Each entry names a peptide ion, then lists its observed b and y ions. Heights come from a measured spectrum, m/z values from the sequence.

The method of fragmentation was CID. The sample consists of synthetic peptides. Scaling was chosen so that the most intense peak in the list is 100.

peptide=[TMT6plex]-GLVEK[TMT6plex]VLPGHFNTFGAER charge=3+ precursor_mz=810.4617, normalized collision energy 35
287.192 3 b1
400.276 6 b2
432.220 3 y4
471.227 3 y8++
493.326 22 b5++
499.344 6 b3
539.757 4 y9++
542.860 48 b6++
568.268 1 y10++
579.289 4 y5
599.402 100 b7++
616.794 14 y11++
628.387 11 b4
647.929 3 b8++
673.336 4 y12++
676.439 11 b9++
680.336 7 y6
722.870 5 y13++
744.969 9 b10++
794.379 11 y7
818.503 3 b11++
875.524 6 b12++
901.499 16 y14++
926.048 2 b13++
941.448 13 y8
966.020 9 y15++
985.645 6 b5
999.582 3 b14++
1015.555 5 y16++
1028.093 7 b15++
1063.612 4 b16++
1072.097 2 y17++
1078.506 6 y9
1084.713 9 b6
1128.133 21 b17++
1135.528 14 y10
1197.797 12 b7
1232.581 55 y11
1345.665 6 y12
1351.871 1 b9
1444.733 2 y13

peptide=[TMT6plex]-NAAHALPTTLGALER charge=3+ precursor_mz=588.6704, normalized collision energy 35
312.177 47 b4++
347.695 100 b5++
404.237 58 b6++
415.250 3 b2
417.246 2 y3
452.764 2 b7++
479.272 26 y9++
486.287 17 b3
488.283 3 y4
503.288 4 b8++
535.814 12 y10++
545.304 20 y5
553.811 6 b9++
571.332 3 y11++
610.353 4 b10++
623.346 4 b4
638.864 4 b11++
639.862 1 y12++
658.388 6 y6
674.383 3 b12++
694.383 9 b5
710.899 1 y14++
730.925 1 b13++
759.436 7 y7
795.446 3 b14++
807.467 23 b6
860.484 4 y8
957.536 63 y9
1070.620 4 y10
1141.658 2 y11

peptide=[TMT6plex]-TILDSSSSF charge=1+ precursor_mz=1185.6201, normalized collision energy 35
331.218 2 b1
444.302 15 b2
557.386 18 b3
672.413 100 b4
742.325 1 y7
759.445 22 b5
846.477 23 b6
855.409 1 y8
933.509 27 b7
1020.541 41 b8

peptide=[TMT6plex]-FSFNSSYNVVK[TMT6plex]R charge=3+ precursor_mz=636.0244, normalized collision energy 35
316.226 10 y3++
365.760 7 y4++
377.239 25 b1
422.782 5 y5++
464.271 25 b2
504.314 13 y6++
532.377 10 y2
547.830 11 y7++
591.346 29 y8++
611.339 30 b3
631.445 3 y3
648.367 15 y9++
721.901 28 y10++
725.382 22 b4
730.514 12 y4
765.417 96 y11++
812.414 16 b5
844.557 14 y5
866.477 100 b11++
899.446 25 b6
1007.620 5 y6
1062.509 8 b7
1094.652 4 y7
1176.552 8 b8
1181.684 5 y8
1275.621 4 b9
1295.727 2 y9
1374.689 6 b10
1529.827 1 y11

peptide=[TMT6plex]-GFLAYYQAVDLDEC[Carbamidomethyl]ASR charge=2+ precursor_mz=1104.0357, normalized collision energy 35
434.260 23 b2
493.219 11 y4
532.737 2 y9++
547.344 34 b3
568.256 1 y10++
618.381 43 b4
622.261 77 y5
737.288 6 y6
781.445 43 b5
795.349 4 y13++
850.372 100 y7
887.409 1 y15++
944.508 37 b6
965.399 26 y8
1064.468 31 y9
1072.567 64 b7
1135.505 28 y10
1143.604 32 b8
1242.672 37 b9
1263.563 17 y11
1357.699 81 b10
1426.627 40 y12
1470.783 14 b11
1585.810 58 b12
1589.690 54 y13
1660.727 38 y14
1714.853 12 b13
1773.811 20 y15

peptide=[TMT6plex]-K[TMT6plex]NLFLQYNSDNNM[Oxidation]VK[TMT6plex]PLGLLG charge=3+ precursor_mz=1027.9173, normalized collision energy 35
351.239 2 b2++
407.781 9 b3++
481.315 9 b4++
537.857 11 b5++
569.366 32 y6
587.428 9 b1
601.887 32 b6++
683.418 13 b7++
701.471 4 b2
740.440 15 b8++
783.956 11 b9++
801.940 2 y13++
814.555 8 b3
841.469 92 b10++
898.491 19 b11++
926.624 45 y7
961.624 17 b4
1029.030 43 b13++
1074.708 23 b5
1078.564 28 b14++
1172.727 8 y9
1202.766 30 b6
1248.162 17 y20++
1257.193 100 b15++
1286.770 8 y10
1362.261 6 b17++
1365.829 15 b7
1390.772 6 b18++
1400.813 13 y11
1447.314 4 b19++
1479.872 11 b8
1515.840 4 y12
1566.904 4 b9
1602.872 6 y13
1681.931 8 b10
1716.915 4 y14
1795.974 4 b11
1879.979 2 y15

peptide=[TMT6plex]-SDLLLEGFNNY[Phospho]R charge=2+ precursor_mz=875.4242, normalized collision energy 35
317.202 5 b1
418.149 6 y2
425.666 2 y6++
432.229 87 b2
490.187 5 y7++
532.192 5 y3
545.313 40 b3
546.729 6 y8++
603.271 4 y9++
646.234 14 y4
658.397 68 b4
659.813 20 y10++
717.327 6 y11++
771.481 68 b5
793.303 18 y5
850.324 100 y6
900.524 85 b6
957.545 11 b7
979.367 18 y7
1092.451 44 y8
1104.614 14 b8
1205.535 21 y9
1218.657 11 b9
1318.619 56 y10
1332.700 5 b10
1433.646 6 y11
1575.729 10 b11

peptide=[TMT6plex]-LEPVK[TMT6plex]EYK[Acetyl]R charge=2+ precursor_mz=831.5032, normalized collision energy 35
343.254 25 b1
345.224 22 y2
472.297 67 b2
497.798 3 y5++
508.288 32 y3
513.342 4 b5++
547.332 1 y6++
569.350 3 b3
577.863 8 b6++
595.858 79 y7++
637.330 8 y4
659.395 7 b7++
660.380 19 y8++
668.418 9 b4
744.447 37 b8++
994.588 11 y5
1025.676 9 b5
1093.657 3 y6
1154.719 25 b6
1190.709 100 y7
1317.782 3 b7
1319.752 31 y8
1487.887 19 b8

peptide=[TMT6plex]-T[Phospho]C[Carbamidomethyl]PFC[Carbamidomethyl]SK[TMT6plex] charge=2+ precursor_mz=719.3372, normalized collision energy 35
376.276 12 y1
411.184 36 b1
434.233 1 y5++
463.308 13 y2
514.249 3 y6++
571.215 15 b2
623.338 9 y3
770.407 3 y4
815.336 6 b4
867.460 75 y5
975.367 3 b5
1027.490 100 y6
1062.399 2 b6

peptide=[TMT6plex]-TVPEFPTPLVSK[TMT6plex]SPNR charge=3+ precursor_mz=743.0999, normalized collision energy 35
331.218 14 b1
386.215 7 y3
415.756 1 y5++
430.286 25 b2
459.272 2 y6++
473.247 7 y4
508.806 2 y7++
565.348 5 y8++
613.875 37 y9++
656.382 37 b4
664.398 3 y10++
712.925 34 y11++
786.459 50 y12++
803.450 25 b5
830.505 4 y5
850.980 3 y13++
878.026 17 b12++
899.507 100 y14++
900.503 38 b6
917.537 15 y6
921.542 5 b13++
949.041 17 y15++
1001.551 10 b7
1016.605 8 y7
1027.090 25 b15++
1129.689 3 y8
1211.687 1 b9
1226.742 13 y9
1327.790 2 y10
1424.842 7 y11

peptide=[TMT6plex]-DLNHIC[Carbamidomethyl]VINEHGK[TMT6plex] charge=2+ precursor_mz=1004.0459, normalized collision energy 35
345.197 12 b1
376.276 100 y1
433.297 24 y2
458.281 11 b2
463.766 3 y6++
570.356 39 y3
572.324 22 b3
593.316 2 y8++
699.399 9 y4
709.383 50 b4
718.388 6 y10++
719.372 7 b10++
775.409 14 y11++
787.901 3 b11++
813.442 35 y5
816.412 23 b12++
822.467 28 b5
831.951 17 y12++
926.526 82 y6
982.498 19 b6
1025.594 13 y7
1081.566 17 b7
1185.625 79 y8
1194.650 21 b8
1298.709 26 y9
1308.693 11 b9
1435.768 13 y10
1437.736 15 b10
1549.811 7 y11
1574.795 2 b11
1631.816 54 b12
1662.895 8 y12